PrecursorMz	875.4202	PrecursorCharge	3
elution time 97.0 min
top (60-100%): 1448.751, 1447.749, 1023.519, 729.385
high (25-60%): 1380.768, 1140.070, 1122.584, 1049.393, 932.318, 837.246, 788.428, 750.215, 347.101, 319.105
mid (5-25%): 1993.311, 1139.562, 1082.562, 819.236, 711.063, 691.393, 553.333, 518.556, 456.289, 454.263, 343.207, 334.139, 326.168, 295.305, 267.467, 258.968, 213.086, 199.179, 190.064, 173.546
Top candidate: [+57.0215]-C[+57.0215]EDC[+57.0215]QSLVKPDIVFFGESLPAR
Confidence: uncertain
Observed mass: 2623.239 Da
Fragment assignments: 343.207 y3+ | 456.289 y4+ | 729.385 y7+ | 1023.519 y9+ | 1122.584 y10+ | 1447.749 y13+ | 788.428 y14++ | 1139.562 y20++ | 347.101 b2+ | 750.215 b5+ | 837.246 b6+ | 1049.393 b8+ | 819.236 b6-H2O+ | 932.318 b7-H2O+ | 190.064 a1+ | 319.105 a2+ | 213.086 internal PD | 326.168 internal PDI | 334.139 internal FGE | 454.263 internal KPDI | 1140.070 y20++ M+1 | 1448.751 y13+ M+1

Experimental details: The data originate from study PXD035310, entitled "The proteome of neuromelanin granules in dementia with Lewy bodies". Sampled organism(s): Homo sapiens. The protease here was trypsin. MS/MS on Orbitrap Fusion Lumos, fragmentation by HCD.